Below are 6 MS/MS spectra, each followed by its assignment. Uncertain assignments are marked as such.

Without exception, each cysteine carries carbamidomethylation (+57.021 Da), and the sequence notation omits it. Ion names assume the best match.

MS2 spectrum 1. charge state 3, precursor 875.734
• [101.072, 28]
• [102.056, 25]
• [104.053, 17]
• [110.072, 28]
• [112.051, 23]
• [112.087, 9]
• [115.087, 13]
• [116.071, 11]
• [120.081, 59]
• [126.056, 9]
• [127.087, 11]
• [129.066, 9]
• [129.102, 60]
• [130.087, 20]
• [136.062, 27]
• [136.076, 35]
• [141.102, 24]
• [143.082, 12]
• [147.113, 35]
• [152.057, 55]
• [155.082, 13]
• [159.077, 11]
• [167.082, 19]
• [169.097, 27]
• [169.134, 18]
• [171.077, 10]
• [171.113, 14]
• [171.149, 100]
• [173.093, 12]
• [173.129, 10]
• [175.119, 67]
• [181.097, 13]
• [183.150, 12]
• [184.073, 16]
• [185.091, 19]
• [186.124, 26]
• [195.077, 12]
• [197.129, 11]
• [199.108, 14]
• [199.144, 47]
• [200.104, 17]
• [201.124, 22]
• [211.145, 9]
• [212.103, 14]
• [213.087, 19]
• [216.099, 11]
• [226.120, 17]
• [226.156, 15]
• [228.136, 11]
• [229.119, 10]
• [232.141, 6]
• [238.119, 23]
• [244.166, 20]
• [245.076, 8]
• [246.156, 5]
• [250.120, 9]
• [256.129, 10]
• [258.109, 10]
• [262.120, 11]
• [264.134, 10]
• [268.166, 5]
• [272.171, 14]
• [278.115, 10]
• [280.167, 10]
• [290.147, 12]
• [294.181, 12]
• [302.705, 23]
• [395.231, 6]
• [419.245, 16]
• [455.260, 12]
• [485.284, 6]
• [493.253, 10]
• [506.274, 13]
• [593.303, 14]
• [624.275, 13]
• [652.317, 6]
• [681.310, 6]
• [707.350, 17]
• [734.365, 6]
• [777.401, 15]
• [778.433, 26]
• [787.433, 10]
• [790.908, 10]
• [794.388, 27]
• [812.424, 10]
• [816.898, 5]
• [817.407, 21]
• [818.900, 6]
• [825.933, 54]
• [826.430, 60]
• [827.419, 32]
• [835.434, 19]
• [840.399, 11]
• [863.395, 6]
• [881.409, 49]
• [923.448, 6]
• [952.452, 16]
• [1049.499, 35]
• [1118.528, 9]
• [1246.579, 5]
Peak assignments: 101.072 = immonium Q; 102.056 = immonium E; 104.053 = immonium M; 110.072 = immonium H; 112.087 = immonium R-NH3; 120.081 = immonium F; 171.149 = a_2+; 175.119 = y_1+; 199.144 = b_2+; 238.119 = internal PAS-H2O; 256.129 = internal PAS; 419.245 = y_3+; 493.253 = internal NQHL; 506.274 = y_4+; 593.303 = y_5+; 707.350 = y_6+; 794.388 = y_7+; 863.395 = y_8-H2O+; 881.409 = y_8+; 952.452 = y_9+; 1049.499 = y_10+; 1118.528 = y_11-H3PO4+; 1246.579 = y_12-H3PO4+
Suggested sequence: VVETANQHLSAMQS[Phospho]PASSNSSPFR (45%) / VVETANQHLS[Phospho]AMQSPASSNSSPFR (35%) / VVET[Phospho]ANQHLSAMQSPASSNSSPFR (15%)
Same sequence; the site is what is uncertain.
Neutral mass: 2624.180 Da

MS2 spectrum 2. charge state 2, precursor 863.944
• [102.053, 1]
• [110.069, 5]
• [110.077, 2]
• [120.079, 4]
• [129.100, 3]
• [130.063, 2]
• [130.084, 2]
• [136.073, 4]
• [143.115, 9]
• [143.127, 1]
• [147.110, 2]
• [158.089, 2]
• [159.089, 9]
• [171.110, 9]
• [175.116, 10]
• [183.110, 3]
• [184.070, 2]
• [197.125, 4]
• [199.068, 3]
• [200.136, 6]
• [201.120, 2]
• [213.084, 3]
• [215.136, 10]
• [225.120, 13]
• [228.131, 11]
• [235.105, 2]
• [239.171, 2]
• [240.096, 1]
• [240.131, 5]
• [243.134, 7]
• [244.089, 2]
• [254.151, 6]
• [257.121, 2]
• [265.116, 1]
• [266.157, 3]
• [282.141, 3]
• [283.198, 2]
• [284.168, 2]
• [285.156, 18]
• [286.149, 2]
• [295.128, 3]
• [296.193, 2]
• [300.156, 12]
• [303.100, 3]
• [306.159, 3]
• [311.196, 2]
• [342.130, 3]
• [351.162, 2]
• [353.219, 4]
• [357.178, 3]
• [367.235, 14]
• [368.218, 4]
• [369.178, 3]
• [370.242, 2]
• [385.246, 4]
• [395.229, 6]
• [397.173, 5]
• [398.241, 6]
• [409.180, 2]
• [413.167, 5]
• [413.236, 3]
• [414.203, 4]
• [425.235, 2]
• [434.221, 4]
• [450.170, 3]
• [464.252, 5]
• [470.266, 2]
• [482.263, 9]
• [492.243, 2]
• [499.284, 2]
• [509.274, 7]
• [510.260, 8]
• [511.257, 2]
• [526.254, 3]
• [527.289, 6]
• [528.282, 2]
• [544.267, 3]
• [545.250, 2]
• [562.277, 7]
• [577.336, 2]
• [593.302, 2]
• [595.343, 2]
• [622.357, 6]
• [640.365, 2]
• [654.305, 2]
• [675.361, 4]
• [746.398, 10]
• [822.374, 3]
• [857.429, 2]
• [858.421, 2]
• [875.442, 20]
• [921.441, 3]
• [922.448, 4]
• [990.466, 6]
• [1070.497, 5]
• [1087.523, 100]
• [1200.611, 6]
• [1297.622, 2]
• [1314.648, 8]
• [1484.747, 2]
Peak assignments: 102.053 = a_1+; 175.116 = y_1+; 215.136 = a_2+; 225.120 = b_2-H2O+; 243.134 = b_2+; 282.141 = b_3-H2O+; 285.156 = internal GLN; 300.156 = b_3+; 306.159 = y_2+; 342.130 = internal PDE; 385.246 = a_4+; 395.229 = b_4-H2O+; 398.241 = internal LGLN; 413.167 = internal PDEA; 413.236 = b_4+; 434.221 = y_3+; 499.284 = a_5+; 509.274 = b_5-H2O+; 510.260 = b_5-NH3+; 526.254 = internal PDEAI; 527.289 = b_5+; 544.267 = y_9++; 545.250 = y_4-NH3+; 562.277 = y_4+; 622.357 = b_6-H2O+; 640.365 = b_6+; 654.305 = internal PDEAIQ; 675.361 = y_5+; 746.398 = y_6+; 857.429 = y_7-H2O+; 858.421 = y_7-NH3+; 875.442 = y_7+; 990.466 = y_8+; 1070.497 = y_9-NH3+; 1087.523 = y_9+; 1200.611 = y_10+; 1297.622 = y_11-NH3+; 1314.648 = y_11+; 1484.747 = y_13+
Suggested sequence: ELGLNIPDEAIQQMR (99%)
Molecular formula: C73H123N21O25S
Neutral mass: 1725.873 Da

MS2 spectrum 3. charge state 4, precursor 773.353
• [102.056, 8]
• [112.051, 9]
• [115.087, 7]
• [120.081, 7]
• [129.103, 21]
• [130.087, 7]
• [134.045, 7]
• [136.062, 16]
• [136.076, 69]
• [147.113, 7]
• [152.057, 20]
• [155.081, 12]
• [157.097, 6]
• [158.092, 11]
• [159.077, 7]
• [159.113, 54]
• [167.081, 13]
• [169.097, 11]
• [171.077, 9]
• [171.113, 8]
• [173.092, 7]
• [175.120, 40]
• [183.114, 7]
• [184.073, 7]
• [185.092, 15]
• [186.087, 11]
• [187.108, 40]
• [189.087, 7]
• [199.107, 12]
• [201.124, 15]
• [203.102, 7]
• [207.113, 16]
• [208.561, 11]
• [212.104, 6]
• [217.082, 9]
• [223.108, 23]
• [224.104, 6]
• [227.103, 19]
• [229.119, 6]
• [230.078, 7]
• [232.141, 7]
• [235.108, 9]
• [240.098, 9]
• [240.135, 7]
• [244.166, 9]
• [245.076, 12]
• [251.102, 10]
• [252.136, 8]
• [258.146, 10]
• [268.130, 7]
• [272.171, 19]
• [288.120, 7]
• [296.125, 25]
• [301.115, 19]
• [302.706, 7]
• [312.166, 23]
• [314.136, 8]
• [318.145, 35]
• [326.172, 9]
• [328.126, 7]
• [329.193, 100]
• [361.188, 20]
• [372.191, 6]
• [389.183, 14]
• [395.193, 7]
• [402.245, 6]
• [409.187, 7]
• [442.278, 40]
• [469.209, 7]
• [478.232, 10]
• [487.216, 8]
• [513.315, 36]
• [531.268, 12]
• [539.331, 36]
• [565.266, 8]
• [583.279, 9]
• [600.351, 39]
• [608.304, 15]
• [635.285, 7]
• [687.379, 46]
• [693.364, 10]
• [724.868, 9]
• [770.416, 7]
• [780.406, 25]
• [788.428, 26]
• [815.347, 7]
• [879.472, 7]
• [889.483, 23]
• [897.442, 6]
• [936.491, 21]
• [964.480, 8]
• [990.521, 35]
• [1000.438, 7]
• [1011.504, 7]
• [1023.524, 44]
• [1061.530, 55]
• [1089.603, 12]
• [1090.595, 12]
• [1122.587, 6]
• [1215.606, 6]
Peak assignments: 102.056 = immonium E; 136.076 = immonium Y; 155.081 = internal PG; 158.092 = y_1-NH3+; 159.077 = internal SA; 159.113 = a_2+; 169.097 = b_2-H2O+; 171.077 = internal ST-H2O; 171.113 = internal VA; 175.120 = y_1+; 183.114 = internal VT-H2O; 185.092 = internal TT-H2O; 186.087 = internal AN; 187.108 = b_2+; 189.087 = internal ST; 199.107 = internal PE-CO; 201.124 = internal VT; 203.102 = internal TT; 223.108 = internal SY-CO; 227.103 = internal PE; 229.119 = internal DL; 230.078 = internal ND; 232.141 = y_2+; 240.135 = b_3-H2O+; 251.102 = internal SY; 258.146 = b_3+; 301.115 = internal AND; 312.166 = y_3-NH3+; 326.172 = internal PEV; 329.193 = y_3+; 372.191 = b_4+; 442.278 = y_4+; 469.209 = b_5-H2O+; 487.216 = b_5+; 513.315 = y_5+; 583.279 = b_6-NH3+; 600.351 = y_6+; 687.379 = y_7+; 770.416 = y_8-H2O+; 788.428 = y_8+; 889.483 = y_9+; 990.521 = y_10+; 1000.438 = b_10+; 1089.603 = y_11+
Suggested sequence: SVANDLNGNDAVSYSTS[Phospho]PEVTTTSSALPGR (45%) / SVANDLNGNDAVS[Phospho]YSTSPEVTTTSSALPGR (25%) / SVANDLNGNDAVSYS[Phospho]TSPEVTTTSSALPGR (15%) / SVANDLNGNDAVSYST[Phospho]SPEVTTTSSALPGR (10%)
Same sequence; the site is what is uncertain.
Neutral mass: 3089.383 Da

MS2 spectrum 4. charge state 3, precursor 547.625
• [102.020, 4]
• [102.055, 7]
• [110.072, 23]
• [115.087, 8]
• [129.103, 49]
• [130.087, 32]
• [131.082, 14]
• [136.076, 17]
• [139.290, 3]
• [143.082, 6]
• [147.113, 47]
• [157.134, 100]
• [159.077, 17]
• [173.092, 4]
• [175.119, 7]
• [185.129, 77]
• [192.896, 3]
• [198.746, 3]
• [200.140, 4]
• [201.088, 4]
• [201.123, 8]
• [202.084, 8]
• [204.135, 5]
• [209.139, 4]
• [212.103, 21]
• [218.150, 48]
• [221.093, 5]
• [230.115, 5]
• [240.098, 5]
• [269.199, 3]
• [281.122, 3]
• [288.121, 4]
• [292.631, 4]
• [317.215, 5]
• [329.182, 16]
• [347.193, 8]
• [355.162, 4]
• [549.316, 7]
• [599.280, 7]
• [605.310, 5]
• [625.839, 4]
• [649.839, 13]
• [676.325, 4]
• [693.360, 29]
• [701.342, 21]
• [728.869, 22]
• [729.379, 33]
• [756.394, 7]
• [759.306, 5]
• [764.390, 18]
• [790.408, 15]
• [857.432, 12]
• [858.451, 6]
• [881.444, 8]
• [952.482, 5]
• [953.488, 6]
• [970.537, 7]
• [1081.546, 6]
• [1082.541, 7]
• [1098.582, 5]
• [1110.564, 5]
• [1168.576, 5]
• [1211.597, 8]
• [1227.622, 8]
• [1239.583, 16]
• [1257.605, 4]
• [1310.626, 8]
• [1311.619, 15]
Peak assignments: 102.055 = immonium E; 115.087 = internal AA-CO; 129.103 = y_1-H2O+; 130.087 = y_1-NH3+; 131.082 = internal AS-CO; 143.082 = internal AA; 147.113 = y_1+; 157.134 = a_2+; 159.077 = internal AS; 173.092 = internal AE-CO; 185.129 = b_2+; 200.140 = y_2-H2O+; 201.088 = internal AE; 201.123 = y_2-NH3+; 212.103 = internal AAS-H2O; 218.150 = y_2+; 230.115 = internal AAS; 288.121 = internal SAE; 329.182 = y_3-H2O+; 347.193 = y_3+; 355.162 = internal PQE; 605.310 = y_10-H2O++; 649.839 = y_11++; 693.360 = y_12++; 701.342 = y_6+; 728.869 = y_13++; 764.390 = y_14++; 857.432 = y_7+; 953.488 = y_8-NH3+; 970.537 = y_8+; 1081.546 = y_9-NH3+; 1082.541 = y_9-NH3+ M+1; 1098.582 = y_9+; 1227.622 = y_10+
Suggested sequence: LAASAEQLRPQEEAK (99%)
Molecular formula: C69H117N21O25
Neutral mass: 1639.853 Da

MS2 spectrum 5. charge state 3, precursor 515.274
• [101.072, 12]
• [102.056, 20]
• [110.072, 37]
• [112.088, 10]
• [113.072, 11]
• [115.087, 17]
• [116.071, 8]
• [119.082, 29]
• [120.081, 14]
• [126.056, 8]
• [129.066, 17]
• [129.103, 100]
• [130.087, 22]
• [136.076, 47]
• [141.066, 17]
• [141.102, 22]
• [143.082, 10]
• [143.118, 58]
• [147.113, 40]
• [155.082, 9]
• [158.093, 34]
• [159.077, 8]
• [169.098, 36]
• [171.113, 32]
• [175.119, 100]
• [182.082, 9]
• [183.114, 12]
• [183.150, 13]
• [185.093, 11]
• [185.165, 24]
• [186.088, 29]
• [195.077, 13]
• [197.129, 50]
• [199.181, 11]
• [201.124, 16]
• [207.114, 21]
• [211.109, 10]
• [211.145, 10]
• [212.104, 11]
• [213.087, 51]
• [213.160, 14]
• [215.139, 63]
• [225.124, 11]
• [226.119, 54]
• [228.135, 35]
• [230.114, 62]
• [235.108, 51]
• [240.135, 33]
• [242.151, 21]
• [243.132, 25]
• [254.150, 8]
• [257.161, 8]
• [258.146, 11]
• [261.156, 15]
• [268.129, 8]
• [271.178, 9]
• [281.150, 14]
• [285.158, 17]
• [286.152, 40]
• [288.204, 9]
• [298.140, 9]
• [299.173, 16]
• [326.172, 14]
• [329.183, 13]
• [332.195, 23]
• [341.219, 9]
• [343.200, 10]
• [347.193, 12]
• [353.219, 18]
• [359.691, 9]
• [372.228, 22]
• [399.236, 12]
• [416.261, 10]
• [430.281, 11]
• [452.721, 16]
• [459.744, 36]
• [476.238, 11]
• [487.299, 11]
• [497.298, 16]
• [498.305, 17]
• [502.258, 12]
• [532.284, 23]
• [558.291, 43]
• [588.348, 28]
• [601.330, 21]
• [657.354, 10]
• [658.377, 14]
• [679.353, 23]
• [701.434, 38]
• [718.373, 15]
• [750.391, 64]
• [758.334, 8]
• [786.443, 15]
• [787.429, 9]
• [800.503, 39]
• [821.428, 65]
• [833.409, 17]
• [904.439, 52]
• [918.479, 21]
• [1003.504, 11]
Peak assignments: 102.056 = a_1+; 129.103 = y_1-H2O+; 130.087 = y_1-NH3+; 147.113 = y_1+; 215.139 = a_2+; 225.124 = b_2-H2O+; 243.132 = b_2+; 258.146 = y_2-H2O+; 329.183 = y_3-H2O+; 347.193 = y_3+; 359.691 = y_6++; 452.721 = y_8++; 476.238 = y_4+; 502.258 = y_9++; 718.373 = y_6+; 833.409 = y_7+; 904.439 = y_8+; 1003.504 = y_9+
Suggested sequence: ELLNAVADNKEAEK (90%)
Molecular formula: C65H110N18O25
Neutral mass: 1542.800 Da

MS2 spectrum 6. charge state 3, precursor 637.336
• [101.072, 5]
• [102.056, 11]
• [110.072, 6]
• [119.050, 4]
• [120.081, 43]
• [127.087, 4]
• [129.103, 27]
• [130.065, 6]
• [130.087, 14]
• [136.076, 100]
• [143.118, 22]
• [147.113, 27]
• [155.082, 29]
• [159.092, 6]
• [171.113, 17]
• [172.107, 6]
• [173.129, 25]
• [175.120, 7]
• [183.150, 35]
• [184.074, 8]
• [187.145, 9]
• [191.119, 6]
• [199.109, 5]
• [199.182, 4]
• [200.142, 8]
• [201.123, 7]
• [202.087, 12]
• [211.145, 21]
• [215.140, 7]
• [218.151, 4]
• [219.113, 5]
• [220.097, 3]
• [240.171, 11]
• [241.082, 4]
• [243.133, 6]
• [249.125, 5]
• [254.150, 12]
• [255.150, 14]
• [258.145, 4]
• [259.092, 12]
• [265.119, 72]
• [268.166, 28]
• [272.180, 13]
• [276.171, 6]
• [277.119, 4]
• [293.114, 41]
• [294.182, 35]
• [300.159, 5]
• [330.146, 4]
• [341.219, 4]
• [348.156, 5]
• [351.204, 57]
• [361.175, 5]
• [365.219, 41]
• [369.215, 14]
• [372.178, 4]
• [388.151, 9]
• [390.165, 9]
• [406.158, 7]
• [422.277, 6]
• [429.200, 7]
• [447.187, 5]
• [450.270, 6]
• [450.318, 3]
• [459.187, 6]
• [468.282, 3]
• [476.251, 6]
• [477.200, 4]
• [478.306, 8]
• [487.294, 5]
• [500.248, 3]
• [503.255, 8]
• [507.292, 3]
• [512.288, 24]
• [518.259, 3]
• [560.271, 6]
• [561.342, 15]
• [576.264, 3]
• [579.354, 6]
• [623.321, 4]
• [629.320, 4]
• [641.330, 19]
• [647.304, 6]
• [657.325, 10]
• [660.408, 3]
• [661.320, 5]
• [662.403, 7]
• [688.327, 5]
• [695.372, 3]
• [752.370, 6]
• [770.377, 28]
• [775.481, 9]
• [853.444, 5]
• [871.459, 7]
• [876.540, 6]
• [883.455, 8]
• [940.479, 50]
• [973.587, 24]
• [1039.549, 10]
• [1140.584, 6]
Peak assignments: 102.056 = immonium E; 120.081 = immonium F; 127.087 = internal PG-CO; 129.103 = y_1-H2O+; 130.087 = y_1-NH3+; 136.076 = immonium Y; 143.118 = internal GL-CO; 147.113 = y_1+; 155.082 = internal PG; 171.113 = internal GL; 173.129 = internal TV-CO; 183.150 = internal PL-CO; 187.145 = internal LT-CO; 191.119 = internal FA-CO; 201.123 = internal TV; 211.145 = internal PL; 215.140 = internal LT; 219.113 = internal FA; 241.082 = internal EE-H2O; 243.133 = internal LE; 249.125 = internal EF-CO; 258.145 = internal TVG; 259.092 = internal EE; 265.119 = a_2+; 268.166 = internal LPG; 276.171 = y_2-H2O+; 277.119 = internal EF; 293.114 = b_2+; 294.182 = y_2+; 330.146 = internal EFA-H2O; 348.156 = internal EFA; 365.219 = y_3+; 369.215 = internal PGLT; 372.178 = internal LEE; 390.165 = b_3+; 429.200 = internal GLEE; 468.282 = internal PGLTV; 477.200 = internal EEFA; 478.306 = internal PLPGL; 503.255 = b_4+; 512.288 = y_4+; 579.354 = internal PLPGLT; 623.321 = y_5-H2O+; 641.330 = y_5+; 657.325 = b_6+; 695.372 = y_13-H2O++; 752.370 = y_6-H2O+; 770.377 = y_6+; 853.444 = b_8-H2O+; 871.459 = b_8+; 883.455 = y_7+; 940.479 = y_8+; 1039.549 = y_9+
Suggested sequence: YEPLPGLTVGLEEFAFK (99%)
Molecular formula: C92H136N18O26
Neutral mass: 1908.986 Da

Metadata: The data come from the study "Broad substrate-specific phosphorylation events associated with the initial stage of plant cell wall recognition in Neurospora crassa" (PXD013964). Source organism: Neurospora crassa. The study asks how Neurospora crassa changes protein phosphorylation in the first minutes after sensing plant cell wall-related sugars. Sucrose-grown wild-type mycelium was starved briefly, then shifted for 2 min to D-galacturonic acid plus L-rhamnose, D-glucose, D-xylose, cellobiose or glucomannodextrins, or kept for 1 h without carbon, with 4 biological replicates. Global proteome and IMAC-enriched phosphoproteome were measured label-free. Protease used: trypsin. Instrument | Q Exactive.